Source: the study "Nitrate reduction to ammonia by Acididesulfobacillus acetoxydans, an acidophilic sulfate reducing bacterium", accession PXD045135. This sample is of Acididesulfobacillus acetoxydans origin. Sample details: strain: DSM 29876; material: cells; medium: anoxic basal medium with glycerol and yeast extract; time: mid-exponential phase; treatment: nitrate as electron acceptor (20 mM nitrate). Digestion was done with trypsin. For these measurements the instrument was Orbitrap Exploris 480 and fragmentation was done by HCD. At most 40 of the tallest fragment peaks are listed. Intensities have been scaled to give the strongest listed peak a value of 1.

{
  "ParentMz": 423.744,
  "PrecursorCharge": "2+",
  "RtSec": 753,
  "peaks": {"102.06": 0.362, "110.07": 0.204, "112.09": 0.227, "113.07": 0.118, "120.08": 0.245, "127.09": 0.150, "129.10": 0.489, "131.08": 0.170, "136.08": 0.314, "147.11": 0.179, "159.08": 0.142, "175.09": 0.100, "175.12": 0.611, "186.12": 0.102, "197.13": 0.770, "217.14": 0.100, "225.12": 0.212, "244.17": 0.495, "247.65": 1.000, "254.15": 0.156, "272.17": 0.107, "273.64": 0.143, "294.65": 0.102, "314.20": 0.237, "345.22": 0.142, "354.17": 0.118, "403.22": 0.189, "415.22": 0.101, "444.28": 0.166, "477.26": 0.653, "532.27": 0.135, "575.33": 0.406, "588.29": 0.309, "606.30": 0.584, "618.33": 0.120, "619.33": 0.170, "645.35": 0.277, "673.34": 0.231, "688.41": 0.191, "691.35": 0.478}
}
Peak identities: y1 at 147.11, y2 at 244.17, y3 at 345.22, y4 at 444.28, y5 at 575.33, y6 at 688.41, b2 at 159.08, y1-18 at 129.10, b3-18 at 254.15, a2 at 131.08
Best candidate: GTLMVTPK
Posterior probability: 99%
Modifications: none; Theoretical neutral mass: 845.4681 Da; Share of listed intensity explained: 23%; Backbone bonds with an ion: 6 of 7; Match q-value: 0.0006; From protein: Germination protease (gpr, A0A8S0X6Q4); Residues: 286-293; Protein's organism: Acididesulfobacillus acetoxydans; Precursor neutral mass: 845.473 Da